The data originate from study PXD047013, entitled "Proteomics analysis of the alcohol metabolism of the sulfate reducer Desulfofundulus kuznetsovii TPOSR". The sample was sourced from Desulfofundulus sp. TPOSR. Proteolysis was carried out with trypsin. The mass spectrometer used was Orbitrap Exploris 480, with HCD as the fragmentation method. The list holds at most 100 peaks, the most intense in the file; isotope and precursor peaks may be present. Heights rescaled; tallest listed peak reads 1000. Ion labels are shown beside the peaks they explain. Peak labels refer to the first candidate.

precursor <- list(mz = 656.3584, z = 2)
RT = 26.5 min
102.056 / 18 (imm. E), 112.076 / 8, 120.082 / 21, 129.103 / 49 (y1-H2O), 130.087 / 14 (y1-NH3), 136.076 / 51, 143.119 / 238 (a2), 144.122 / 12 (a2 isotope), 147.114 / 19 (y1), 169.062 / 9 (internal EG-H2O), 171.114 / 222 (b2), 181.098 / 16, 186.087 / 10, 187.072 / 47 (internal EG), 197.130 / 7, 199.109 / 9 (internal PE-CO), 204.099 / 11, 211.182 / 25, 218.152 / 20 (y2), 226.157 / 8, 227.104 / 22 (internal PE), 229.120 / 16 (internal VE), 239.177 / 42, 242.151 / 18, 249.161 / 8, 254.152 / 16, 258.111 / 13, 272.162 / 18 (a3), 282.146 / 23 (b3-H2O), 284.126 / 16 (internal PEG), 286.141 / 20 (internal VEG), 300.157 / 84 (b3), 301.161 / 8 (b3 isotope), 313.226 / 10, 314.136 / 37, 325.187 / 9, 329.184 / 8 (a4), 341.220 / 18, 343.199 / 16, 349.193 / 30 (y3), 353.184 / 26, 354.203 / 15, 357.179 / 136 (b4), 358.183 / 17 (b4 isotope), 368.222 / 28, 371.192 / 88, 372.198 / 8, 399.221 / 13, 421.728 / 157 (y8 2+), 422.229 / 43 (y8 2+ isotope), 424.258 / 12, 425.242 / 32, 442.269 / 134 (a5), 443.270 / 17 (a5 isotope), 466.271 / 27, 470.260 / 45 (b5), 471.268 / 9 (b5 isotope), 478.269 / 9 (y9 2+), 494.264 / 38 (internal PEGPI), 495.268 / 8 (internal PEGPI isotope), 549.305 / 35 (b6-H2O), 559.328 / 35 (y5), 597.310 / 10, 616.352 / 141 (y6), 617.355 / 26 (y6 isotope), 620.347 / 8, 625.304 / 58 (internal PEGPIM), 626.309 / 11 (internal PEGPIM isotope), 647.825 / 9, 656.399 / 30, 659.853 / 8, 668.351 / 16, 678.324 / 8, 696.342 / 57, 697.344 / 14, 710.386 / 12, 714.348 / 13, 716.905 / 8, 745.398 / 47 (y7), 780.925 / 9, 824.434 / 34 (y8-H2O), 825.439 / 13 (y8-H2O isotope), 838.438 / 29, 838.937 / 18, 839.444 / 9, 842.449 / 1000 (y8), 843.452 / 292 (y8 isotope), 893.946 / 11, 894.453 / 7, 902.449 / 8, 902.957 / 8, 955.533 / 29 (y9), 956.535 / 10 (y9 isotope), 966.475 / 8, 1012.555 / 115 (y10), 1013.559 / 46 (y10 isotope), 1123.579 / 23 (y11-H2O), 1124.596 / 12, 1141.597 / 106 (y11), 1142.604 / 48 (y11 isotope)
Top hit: AVEGLPEGPIMAK
Est. probability: 99%
Modifications: none
Calculated monoisotopic mass: 1310.6904 Da
Matched intensity: 80%